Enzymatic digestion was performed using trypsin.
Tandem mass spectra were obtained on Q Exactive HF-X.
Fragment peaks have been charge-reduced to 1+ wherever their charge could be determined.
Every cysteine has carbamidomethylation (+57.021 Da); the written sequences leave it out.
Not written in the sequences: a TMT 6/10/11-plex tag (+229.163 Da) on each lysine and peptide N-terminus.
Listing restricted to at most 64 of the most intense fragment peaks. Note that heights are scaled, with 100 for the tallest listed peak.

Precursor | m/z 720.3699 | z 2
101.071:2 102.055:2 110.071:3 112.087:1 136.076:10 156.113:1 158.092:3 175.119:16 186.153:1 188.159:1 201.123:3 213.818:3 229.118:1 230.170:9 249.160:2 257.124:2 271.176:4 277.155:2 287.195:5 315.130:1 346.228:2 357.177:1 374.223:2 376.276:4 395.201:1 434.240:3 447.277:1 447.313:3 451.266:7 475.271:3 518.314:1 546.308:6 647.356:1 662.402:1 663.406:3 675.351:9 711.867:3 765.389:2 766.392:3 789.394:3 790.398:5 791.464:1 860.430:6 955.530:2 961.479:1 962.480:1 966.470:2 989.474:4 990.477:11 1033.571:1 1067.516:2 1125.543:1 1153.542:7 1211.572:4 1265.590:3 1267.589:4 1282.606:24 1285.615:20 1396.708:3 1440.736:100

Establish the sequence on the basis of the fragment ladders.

The neutral mass is 1438.725 Da for the 2+ precursor at m/z 720.3699.

The y ladder begins at 19.018 (water plus a proton) and is read from the C-terminus:
y1 175.119: +156.101 = R
y3 451.266: +276.147 = possibly L/I + Y (order not shown)
y(n) 765.389: +314.123 = possibly Q + W (order not shown)
y(n) 1153.542: +388.153 = an unresolved gap
MH+ - last y ion: 286.19 = G with the terminal +229.16

b series, N-terminal end first, starting from the mass of a proton (1.007):
b1 287.195: +286.188 = G with the terminal +229.16
b2 374.223: +87.028 = S
b3 475.271: +101.048 = T
b4 546.308: +71.037 = A
b5 675.351: +129.043 = E
b6 789.394: +114.043 = N
b7 860.430: +71.036 = A
b8 989.474: +129.044 = E
Beyond the last b ion, up to the whole peptide (MH+, less water): 432.25 = an unresolved gap

That gives GSTAENAE<gap 276.147>R; these steps do not settle the rest.

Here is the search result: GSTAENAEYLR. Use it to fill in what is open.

276.147 = YL (calculated 276.147)
The peptide's calculated mass is 1438.726 Da.

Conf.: confident, 99%
Fragment ions:
y1	175.119
imm(Y)	136.076
b5	675.351
intact tag	230.170
y3	451.266
y10	1153.542
b7	860.430
b4	546.308
b1	287.195
b8	989.474
y2-NH3	271.176
b3	475.271
y1-NH3	158.092
b6	789.394
y3-NH3	434.240
b2	374.223
a2	346.228
imm(E)	102.055
y6	765.389
imm(R-NH3)	112.087
AEN internal	315.130
a8 13C	962.480
a5	647.356
a8	961.479
a3	447.277
a4	518.314